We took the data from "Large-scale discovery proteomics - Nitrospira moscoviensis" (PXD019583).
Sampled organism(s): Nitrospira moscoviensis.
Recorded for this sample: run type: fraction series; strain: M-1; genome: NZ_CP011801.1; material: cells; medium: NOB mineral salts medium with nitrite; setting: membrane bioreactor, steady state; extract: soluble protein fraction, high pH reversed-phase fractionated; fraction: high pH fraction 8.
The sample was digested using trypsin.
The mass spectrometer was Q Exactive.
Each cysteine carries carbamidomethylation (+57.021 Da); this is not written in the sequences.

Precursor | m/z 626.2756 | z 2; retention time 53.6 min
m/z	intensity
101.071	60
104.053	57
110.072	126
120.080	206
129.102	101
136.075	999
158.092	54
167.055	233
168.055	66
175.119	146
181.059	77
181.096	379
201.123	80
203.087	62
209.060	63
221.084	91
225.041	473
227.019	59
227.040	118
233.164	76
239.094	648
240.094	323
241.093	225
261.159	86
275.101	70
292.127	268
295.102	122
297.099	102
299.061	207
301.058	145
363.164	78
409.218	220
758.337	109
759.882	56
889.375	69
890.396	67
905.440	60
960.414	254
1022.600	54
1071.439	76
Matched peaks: imm. Q at 101.071 | imm. M at 104.053 | imm. F at 120.080 | imm. Y at 136.075 | y1-NH3 at 158.092 | y1 at 175.119 | b2-NH3 at 275.101 | b2 at 292.127 | b3 at 363.164 | y3 at 409.218 | y6 at 758.337 | y7 at 889.375 | y8 at 960.414 | y9-NH3 at 1071.439
Proposed peptides:
  YQAMSFDAYR (confidence 99%)
Elemental formula: C56H78N14O17S; Precursor mass error: -1.9 ppm; Cleavages seen: 5 of 9; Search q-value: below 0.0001; Protein: NmrA-like family domain-containing protein 1 (NMRAL, A0A0K2GHQ7); Organism: Nitrospira moscoviensis; Order not fixed by the main ion series: Y1-Q2, S5-D7, A8-Y9